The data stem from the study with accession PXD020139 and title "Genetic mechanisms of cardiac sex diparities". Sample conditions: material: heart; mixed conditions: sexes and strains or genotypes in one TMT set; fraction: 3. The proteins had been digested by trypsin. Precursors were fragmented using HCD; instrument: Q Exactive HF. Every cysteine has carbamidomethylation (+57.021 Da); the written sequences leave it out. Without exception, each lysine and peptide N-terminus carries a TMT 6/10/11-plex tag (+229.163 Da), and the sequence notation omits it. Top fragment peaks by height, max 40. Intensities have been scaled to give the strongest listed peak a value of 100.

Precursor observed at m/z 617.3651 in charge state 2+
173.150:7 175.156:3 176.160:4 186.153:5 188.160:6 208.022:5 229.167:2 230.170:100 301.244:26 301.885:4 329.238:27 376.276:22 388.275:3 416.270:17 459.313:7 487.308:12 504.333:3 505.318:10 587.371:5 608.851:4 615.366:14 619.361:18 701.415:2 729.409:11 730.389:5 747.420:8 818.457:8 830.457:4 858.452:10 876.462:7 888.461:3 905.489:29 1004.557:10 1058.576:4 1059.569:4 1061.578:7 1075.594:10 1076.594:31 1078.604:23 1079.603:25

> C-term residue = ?
Lysine (K).

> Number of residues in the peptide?
Peptide length = 7 residues.

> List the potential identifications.
VSAQNEK, probability 0.99

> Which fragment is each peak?
whole tag at 230.170 | a_1 at 301.244 | b_1 at 329.238 | y_1 at 376.276 | a_2 at 388.275 | b_2 at 416.270 | a_3 at 459.313 | b_3 at 487.308 | y_2 at 505.318 | a_4 at 587.371 | p-17^2 at 608.851 | b_4 at 615.366 | y_3 at 619.361 | a_5 at 701.415 | b_5 at 729.409 | y_4-17 at 730.389 | y_4 at 747.420 | y_5 at 818.457 | a_6 at 830.457 | b_6 at 858.452 | y_6-17 at 888.461 | y_6 at 905.489

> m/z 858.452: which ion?
m/z 858.452 is identified as b_6, representing the first 6 residues (VSAQNE), charge 1+.

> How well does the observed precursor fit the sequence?
Using the theoretical m/z of 617.3638, one obtains an error of +2.1 ppm.

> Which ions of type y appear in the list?
y1, y2, y3, y4, y5 and y6.